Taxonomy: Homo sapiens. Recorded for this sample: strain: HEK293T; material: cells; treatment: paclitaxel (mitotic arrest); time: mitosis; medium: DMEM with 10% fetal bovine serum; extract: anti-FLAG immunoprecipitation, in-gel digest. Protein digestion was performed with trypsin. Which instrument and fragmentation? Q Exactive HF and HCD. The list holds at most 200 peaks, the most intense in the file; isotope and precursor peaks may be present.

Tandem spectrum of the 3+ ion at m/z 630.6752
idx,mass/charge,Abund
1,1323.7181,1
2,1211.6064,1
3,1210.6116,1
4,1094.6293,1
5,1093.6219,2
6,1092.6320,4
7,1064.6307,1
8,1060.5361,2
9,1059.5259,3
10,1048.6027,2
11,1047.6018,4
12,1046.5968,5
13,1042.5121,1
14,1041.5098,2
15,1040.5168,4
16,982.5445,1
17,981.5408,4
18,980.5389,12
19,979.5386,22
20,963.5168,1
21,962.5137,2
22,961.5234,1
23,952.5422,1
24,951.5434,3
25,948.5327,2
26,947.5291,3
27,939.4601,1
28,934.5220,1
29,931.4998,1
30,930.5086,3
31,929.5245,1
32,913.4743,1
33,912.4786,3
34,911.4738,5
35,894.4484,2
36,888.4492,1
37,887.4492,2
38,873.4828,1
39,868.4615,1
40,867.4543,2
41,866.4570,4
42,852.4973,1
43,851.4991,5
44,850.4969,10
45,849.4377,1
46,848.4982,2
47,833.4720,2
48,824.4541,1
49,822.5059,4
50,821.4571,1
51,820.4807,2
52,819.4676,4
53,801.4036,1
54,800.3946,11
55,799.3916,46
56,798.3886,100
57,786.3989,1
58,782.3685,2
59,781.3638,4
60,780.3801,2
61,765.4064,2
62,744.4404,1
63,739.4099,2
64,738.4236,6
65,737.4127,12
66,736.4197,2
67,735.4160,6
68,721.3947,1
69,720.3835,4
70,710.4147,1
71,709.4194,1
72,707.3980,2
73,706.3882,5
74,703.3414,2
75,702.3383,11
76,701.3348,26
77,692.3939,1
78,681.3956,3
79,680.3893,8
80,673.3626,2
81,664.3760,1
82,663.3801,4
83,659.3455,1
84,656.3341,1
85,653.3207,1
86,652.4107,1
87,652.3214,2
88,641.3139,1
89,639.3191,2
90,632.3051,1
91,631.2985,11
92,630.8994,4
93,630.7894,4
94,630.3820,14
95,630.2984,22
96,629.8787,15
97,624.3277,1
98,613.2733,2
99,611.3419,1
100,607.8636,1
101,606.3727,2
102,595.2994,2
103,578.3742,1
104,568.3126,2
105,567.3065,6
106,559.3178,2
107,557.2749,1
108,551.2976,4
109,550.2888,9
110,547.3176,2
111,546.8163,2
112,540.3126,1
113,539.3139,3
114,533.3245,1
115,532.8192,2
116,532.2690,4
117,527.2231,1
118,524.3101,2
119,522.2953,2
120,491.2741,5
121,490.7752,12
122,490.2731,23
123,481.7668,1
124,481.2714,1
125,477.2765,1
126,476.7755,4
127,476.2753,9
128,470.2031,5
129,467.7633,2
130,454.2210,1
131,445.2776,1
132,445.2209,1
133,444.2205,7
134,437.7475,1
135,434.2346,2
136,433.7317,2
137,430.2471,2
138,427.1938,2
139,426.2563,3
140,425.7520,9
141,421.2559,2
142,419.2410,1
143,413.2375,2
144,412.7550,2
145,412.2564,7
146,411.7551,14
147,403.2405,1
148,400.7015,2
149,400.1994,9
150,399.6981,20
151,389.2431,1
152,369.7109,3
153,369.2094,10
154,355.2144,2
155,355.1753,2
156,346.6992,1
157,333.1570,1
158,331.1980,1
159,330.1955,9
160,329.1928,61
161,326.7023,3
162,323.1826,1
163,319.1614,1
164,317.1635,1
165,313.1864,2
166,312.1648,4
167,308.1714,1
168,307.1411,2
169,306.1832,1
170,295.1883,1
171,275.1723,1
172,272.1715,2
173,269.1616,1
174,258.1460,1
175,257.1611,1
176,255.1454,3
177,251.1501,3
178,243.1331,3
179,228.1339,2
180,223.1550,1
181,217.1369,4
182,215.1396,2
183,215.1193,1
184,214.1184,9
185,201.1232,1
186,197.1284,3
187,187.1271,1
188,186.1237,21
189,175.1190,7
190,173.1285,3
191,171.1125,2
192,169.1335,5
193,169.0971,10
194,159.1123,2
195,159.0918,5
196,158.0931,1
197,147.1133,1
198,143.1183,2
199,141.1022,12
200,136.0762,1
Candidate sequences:
1. [+57.0215]-LMKHLGLEIPAWDGPR	probable, 85%
Modified residues: carbamidomethylation on the N-terminus
Precursor error: +3.0 ppm
Protein match: NAD-dependent protein deacylase sirtuin-6 (SIRT6, Q8N6T7)
Position in protein: 265-280
Species: Homo sapiens
Measured neutral mass: 1889.004 Da
Peak labels: 141.1022 (internal PA-CO), 143.1183 (a1+), 158.0931 (y1-NH3+), 159.0918 (imm W), 169.0971 (internal PA), 171.1125 (b1+), 175.1190 (y1+), 215.1396 (internal LE-CO), 223.1550 (internal HL-CO), 243.1331 (internal LE), 251.1501 (internal HL), 255.1454 (y2-NH3+), 272.1715 (y2+), 307.1411 (y5-NH3++), 308.1714 (internal HLG), 312.1648 (y3-NH3+), 329.1928 (y3+), 330.1955 (y3+ isotope), 331.1980 (y3+ 2nd isotope), 355.1753 (internal PAW), 369.2094 (b6++), 369.7109 (b6++ isotope), 399.6981 (y7++), 400.1994 (y7++ isotope), 400.7015 (y7++ 2nd isotope), 413.2375 (internal LGLE), 421.2559 (internal HLGL), 425.7520 (b7++), 426.2563 (b7++ isotope), 427.1938 (y4-NH3+), 430.2471 (b3+), 444.2205 (y4+), 445.2209 (y4+ isotope), 470.2031 (internal PAWD), 481.2714 (b8-H2O++), 490.2731 (b8++), 490.7752 (b8++ isotope), 491.2741 (b8++ 2nd isotope), 527.2231 (internal PAWDG), 539.3139 (a4+), 540.3126 (a4+ isotope), 546.8163 (b9++), 547.3176 (b9++ isotope), 567.3065 (b4+), 568.3126 (b4+ isotope), 613.2733 (y5-NH3+), 680.3893 (b5+), 681.3956 (b5+ isotope), 701.3348 (y6+), 702.3383 (y6+ isotope), 703.3414 (y6+ 2nd isotope), 709.4194 (a6+), 720.3835 (b6-NH3+), 737.4127 (b6+), 780.3801 (y7-H2O+), 781.3638 (y7-NH3+), 782.3685 (y7-NH3+ isotope), 798.3886 (y7+), 799.3916 (y7+ isotope), 800.3946 (y7+ 2nd isotope), 801.4036 (y7+ 3rd isotope), 822.5059 (a7+), 833.4720 (b7-NH3+), 849.4377 (b15-H2O++), 850.4969 (b7+), 851.4991 (b7+ isotope), 852.4973 (b7+ 2nd isotope), 894.4484 (y8-NH3+), 911.4738 (y8+), 912.4786 (y8+ isotope), 913.4743 (y8+ 2nd isotope), 951.5434 (a8+), 952.5422 (a8+ isotope), 961.5234 (b8-H2O+), 962.5137 (b8-NH3+), 963.5168 (b8-NH3+ isotope), 979.5386 (b8+), 980.5389 (b8+ isotope), 981.5408 (b8+ 2nd isotope), 982.5445 (b8+ 3rd isotope), 1040.5168 (y9+), 1064.6307 (a9+), 1092.6320 (b9+), 1210.6116 (y11+), 1211.6064 (y11+ isotope)